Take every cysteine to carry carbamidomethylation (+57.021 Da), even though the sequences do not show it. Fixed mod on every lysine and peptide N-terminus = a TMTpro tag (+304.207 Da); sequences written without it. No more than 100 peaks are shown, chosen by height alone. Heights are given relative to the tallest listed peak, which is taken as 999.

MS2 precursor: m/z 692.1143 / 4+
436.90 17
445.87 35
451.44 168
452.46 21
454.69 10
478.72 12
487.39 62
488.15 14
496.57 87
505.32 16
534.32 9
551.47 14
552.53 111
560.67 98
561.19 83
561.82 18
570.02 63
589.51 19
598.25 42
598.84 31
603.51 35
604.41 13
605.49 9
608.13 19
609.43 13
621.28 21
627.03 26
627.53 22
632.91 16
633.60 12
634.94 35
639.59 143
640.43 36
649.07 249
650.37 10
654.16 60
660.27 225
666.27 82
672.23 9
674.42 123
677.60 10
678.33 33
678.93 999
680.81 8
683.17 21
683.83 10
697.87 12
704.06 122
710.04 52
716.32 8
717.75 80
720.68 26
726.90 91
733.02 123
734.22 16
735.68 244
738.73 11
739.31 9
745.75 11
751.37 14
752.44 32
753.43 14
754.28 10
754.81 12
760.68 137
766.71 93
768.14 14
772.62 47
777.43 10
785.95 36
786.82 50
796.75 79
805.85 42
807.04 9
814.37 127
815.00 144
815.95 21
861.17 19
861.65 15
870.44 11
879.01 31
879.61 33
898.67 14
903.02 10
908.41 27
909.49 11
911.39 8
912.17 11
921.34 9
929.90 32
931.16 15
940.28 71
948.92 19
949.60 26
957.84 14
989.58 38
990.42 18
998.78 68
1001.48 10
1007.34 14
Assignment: AASADSTTEGTPTDGFTVLSTK
How sure: fairly high, 90%
Alternatives: none in contention
Theoretical neutral mass: 2764.4264 Da | Explained intensity: 20% | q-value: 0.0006 | Organism: Mus musculus | Precursor neutral mass: 2764.428 Da | Stretches of unproven order: A1-E9, G10-T11, P12-L19
Assigned peaks:
451.44 → y(1)
552.53 → y(2)
639.59 → y(3)
735.68 → y(11)++
814.37 → y(13)++
649.07 → b(11)++
452.46 → y(1) isotope
640.43 → y(3) isotope

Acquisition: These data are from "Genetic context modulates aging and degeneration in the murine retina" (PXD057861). Species sampled: Mus musculus. Digestion protease: trypsin. MS/MS on Orbitrap Eclipse, fragmentation by CID. Low-resolution MS/MS; allow 0.5 m/z on fragment masses.